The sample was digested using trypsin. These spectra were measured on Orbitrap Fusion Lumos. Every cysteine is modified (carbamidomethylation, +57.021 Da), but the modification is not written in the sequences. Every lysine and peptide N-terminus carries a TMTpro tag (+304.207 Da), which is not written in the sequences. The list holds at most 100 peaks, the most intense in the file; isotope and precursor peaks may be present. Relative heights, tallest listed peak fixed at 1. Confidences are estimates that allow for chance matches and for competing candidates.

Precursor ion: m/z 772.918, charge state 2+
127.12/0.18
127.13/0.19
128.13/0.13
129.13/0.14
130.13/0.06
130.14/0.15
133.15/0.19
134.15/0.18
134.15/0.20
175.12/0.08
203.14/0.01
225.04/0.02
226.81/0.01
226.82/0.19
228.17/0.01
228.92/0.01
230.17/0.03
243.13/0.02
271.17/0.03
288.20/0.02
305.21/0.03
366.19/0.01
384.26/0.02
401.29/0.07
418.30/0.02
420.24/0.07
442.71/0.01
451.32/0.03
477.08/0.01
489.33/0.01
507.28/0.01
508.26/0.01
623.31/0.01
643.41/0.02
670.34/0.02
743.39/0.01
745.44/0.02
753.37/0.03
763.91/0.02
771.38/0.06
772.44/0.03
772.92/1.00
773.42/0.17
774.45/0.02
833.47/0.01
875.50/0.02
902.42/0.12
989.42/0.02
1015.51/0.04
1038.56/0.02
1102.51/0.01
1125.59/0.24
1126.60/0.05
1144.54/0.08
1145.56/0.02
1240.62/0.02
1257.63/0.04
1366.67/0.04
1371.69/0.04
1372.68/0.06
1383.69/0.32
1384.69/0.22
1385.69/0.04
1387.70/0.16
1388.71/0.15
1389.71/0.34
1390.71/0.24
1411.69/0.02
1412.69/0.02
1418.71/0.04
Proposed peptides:
* DSYTMLEILR (confidence 99%)
Calculated monoisotopic mass: 1543.8241 Da; Intensity explained: 60%; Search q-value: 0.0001; Precursor neutral mass: 1543.821 Da; Order not fixed by the main ion series: T4-M5
Peak identities: 127.12: reporter, 127.13: reporter, 128.13: reporter, 129.13: reporter, 130.13: reporter, 130.14: reporter, 133.15: reporter, 134.15: reporter, 134.15: reporter, 175.12: y1, 271.17: y2-17, 288.20: y2, 305.21: intact tag, 384.26: y3-17, 401.29: y3, 420.24: b1, 507.28: b2, 643.41: y5, 670.34: b3, 753.37: b4-18, 763.91: precursor-18^2, 772.92: precursor^2, 773.42: precursor^2 isotope, 875.50: y7, 902.42: b5, 1015.51: b6, 1038.56: y8, 1125.59: y9, 1126.60: y9 isotope, 1144.54: b7, 1257.63: b8